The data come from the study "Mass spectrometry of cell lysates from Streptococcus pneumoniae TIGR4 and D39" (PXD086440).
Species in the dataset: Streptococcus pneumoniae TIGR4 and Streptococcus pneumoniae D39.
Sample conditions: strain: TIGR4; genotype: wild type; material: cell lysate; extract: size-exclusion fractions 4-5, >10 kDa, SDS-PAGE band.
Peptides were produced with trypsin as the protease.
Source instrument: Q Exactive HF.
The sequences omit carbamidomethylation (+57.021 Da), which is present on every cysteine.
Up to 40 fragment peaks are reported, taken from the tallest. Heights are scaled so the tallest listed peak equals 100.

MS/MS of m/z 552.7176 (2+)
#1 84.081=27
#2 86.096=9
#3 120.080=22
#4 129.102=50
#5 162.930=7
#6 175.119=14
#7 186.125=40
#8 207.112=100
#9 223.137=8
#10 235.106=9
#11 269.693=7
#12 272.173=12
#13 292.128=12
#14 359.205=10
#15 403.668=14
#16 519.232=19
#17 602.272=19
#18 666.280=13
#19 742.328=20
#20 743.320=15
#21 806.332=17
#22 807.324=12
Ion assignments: 120.080 imm. F, 175.119 y1, 207.112 a2, 235.106 b2, 272.173 y2, 292.128 b3, 359.205 y3, 519.232 y4, 602.272 y5-CH4SO, 666.280 y5, 806.332 y7-CH4SO
Candidates:
1) SFGM[+15.9949]M[+15.9949]CSPR - secure
Modified residues: oxidation on M4 and oxidation on M5 | Formula: C43H69N13O15S3 | Calculated mass: 1103.4198 Da | Explained intensity: 54% | Residues whose order the peaks leave open: S1-F2